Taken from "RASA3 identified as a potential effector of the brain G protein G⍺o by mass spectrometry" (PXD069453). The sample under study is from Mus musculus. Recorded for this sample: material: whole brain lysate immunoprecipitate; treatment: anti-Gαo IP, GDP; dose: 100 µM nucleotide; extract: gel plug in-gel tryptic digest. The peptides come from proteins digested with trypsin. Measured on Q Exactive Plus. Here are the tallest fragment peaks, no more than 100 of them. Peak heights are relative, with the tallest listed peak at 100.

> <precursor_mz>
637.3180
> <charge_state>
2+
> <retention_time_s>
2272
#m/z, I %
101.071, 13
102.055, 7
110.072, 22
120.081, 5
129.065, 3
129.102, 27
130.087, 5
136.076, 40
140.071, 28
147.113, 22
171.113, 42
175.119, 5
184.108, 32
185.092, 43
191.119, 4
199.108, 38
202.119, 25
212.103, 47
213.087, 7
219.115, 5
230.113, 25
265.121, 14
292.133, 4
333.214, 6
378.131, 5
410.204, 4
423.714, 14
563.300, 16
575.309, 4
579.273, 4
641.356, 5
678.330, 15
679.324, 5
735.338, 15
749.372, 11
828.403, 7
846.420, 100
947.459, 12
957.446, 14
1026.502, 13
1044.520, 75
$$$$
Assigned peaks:
y1	147.113
y3	333.214
y5	563.300
y6	678.330
y7	749.372
y8	846.420
y8(2+)	423.714
y9	947.459
y10	1044.520
b2	230.113
y1-18	129.102
y1-17	130.087
y8-18	828.403
y10-18	1026.502
b2-18	212.103
b2-17	213.087
b4-18	410.204
b6-17	579.273
a1	101.071
a2	202.119
internal TP-28	171.113
internal TP	199.108
immonium E	102.055
Suggested sequence: QTPTPADTESVK
Confidence in the match: secure, 99%
Formula: C53H88N14O22
Explained intensity: 68%
Organism: Mus musculus
Neutral mass: 1272.621 Da
Order not shown by the fragments: Q1-T2, T8-E9, S10-V11